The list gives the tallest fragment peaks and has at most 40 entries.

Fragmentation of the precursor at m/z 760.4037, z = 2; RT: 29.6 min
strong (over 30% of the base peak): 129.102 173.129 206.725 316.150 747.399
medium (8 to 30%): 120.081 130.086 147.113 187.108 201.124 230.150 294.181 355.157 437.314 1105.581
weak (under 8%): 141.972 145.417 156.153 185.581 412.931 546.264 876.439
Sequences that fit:
  SIDVTKEPEQVFK (confidence 99%)
PTMs: none
Formula: C68H110N16O23
Calculated monoisotopic mass: 1518.7930 Da
Precursor error: -0.1 ppm
Matched intensity: 66%
Cleavages seen: 7 of 12
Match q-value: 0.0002
Protein: Fibrillarin-like rRNA/tRNA 2'-O-methyltransferase (flpA, Q8U4M2)
Residues: 182-194
Taxon: Pyrococcus furiosus
Observed mass: 1518.793 Da
Stretches of unproven order: S1-I2, T5-K6, P8-V11
Annotation: 120.081 immonium F; 129.102 y1-H2O+; 130.086 y1-NH3+; 147.113 y1+; 173.129 a2+; 201.124 b2+; 230.150 TK internal; 294.181 y2+; 316.150 b3+; 747.399 y6+; 876.439 y7+; 1105.581 y9+

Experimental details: The sample was sourced from Pyrococcus furiosus. Sample conditions: strain: HisOnly; material: His-tag affinity eluate from cell lysate; genotype: plasmid expressing 6xHis-tag only; treatment: pulldown bait: His-tag only (control); time: 12 hours growth; medium: half-strength SME with yeast extract, peptone, pyruvate; setting: 95 °C, anaerobic. Proteins were proteolysed with trypsin. Analysis was carried out on Q Exactive HF.